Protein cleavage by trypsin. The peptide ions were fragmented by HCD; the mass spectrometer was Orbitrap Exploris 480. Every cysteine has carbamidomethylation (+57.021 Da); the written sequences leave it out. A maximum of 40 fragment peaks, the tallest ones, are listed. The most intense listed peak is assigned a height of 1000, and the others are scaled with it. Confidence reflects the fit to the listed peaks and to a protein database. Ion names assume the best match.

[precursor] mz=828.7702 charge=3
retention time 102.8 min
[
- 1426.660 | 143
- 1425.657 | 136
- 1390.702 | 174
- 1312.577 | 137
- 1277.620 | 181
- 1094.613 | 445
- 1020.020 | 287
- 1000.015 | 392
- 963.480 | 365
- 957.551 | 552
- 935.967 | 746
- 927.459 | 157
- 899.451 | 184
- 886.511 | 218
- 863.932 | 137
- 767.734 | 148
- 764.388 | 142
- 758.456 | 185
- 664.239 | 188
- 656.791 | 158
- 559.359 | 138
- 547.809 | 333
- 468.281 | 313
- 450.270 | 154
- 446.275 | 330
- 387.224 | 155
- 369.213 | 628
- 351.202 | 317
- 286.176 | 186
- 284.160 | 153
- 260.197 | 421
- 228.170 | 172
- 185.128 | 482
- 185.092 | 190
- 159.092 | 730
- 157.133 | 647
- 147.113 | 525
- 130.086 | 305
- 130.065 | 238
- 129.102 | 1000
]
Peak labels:
ion	m/z
y1	147.113
y2	260.197
y3	446.275
y4	559.359
y6	758.456
y7	886.511
y8	957.551
y9	1094.613
y9++	547.809
y15++	935.967
y16++	1000.015
b2	185.128
b3	286.176
b4	387.224
b11	1277.620
b12	1390.702
b13++	764.388
b15++	863.932
b16++	899.451
b17++	963.480
b18++	1020.020
y1-H2O	129.102
y1-NH3	130.086
y15-NH3++	927.459
b4-H2O	369.213
b5-H2O	468.281
a2	157.133
internal VK	228.170
internal PYCNE	664.239
immonium W	159.092
Peptide: ALTTVKPYCNEIHAQAQLWLK (near certain)
Elemental formula: C113H178N30O31S
Calculated monoisotopic mass: 2483.2995 Da
Precursor mass error: -4.3 ppm
Share of listed intensity explained: 86%
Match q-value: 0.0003
Neutral mass: 2483.289 Da